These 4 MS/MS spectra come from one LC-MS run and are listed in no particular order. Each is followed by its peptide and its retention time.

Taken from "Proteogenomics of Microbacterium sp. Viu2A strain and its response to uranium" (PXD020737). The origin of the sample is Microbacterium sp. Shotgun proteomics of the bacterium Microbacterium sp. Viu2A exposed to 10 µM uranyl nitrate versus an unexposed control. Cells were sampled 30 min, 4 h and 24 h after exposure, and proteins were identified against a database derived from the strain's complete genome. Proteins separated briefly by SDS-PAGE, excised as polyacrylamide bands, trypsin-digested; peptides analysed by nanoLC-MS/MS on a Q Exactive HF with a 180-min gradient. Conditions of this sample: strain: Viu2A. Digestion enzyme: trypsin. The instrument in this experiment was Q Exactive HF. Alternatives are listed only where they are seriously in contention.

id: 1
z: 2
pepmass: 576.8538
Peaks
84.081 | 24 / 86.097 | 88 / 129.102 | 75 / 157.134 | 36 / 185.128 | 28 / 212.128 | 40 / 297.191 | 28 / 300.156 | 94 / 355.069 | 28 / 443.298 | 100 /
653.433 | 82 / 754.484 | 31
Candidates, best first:
1) LADVTPIPAKK [99%]
Annotated peaks: 443.298 -> y4, 300.156 -> b3, 86.097 -> imm(L/I), 653.433 -> y6, 129.102 -> y1-H2O, 157.134 -> a2, 754.484 -> y7, 185.128 -> b2, 297.191 -> int PAK, 84.081 -> imm(K-NH3)
RT (min): 31.9

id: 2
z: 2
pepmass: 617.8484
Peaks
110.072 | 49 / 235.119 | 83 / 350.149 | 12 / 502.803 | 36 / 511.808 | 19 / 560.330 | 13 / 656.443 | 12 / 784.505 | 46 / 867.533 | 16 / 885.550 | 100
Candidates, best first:
1) DPHTQAILALR [99%]
Annotated peaks: 885.550 -> y8, 235.119 -> int PH, 110.072 -> imm(H), 784.505 -> y7, 502.803 -> y9-H2O++, 511.808 -> y9++, 867.533 -> y8-H2O, 560.330 -> y10++, 656.443 -> y6, 350.149 -> b3
RT (min): 58.6

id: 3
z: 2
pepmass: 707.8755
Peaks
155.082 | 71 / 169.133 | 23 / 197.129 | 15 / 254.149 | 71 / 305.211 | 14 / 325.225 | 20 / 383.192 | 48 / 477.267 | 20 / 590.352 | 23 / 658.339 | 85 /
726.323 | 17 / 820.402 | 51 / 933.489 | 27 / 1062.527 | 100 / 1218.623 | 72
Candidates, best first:
1) VPGVEIDDIGTTAK [99%]
Annotated peaks: 1062.527 -> y10, 658.339 -> y13++, 1218.623 -> y12, 155.082 -> int PG, 254.149 -> b3, 820.402 -> y8, 383.192 -> int PGVE, 933.489 -> y9, 169.133 -> a2, 590.352 -> y6, 477.267 -> y5, 197.129 -> b2
RT (min): 66.5

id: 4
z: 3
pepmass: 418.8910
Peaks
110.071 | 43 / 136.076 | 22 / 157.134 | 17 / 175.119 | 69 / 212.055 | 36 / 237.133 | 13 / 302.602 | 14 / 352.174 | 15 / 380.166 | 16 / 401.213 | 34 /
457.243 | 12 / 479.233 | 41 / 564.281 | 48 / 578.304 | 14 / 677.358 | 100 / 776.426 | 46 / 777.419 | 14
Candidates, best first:
1) VGANHVIYPER [99%]
Annotated peaks: 677.358 -> y5, 175.119 -> y1, 564.281 -> y4, 776.426 -> y6, 110.071 -> imm(H), 479.233 -> b5, 401.213 -> y3, 136.076 -> imm(Y), 380.166 -> int GANH, 578.304 -> b6, 237.133 -> int HV, 457.243 -> y7++
RT (min): 29.6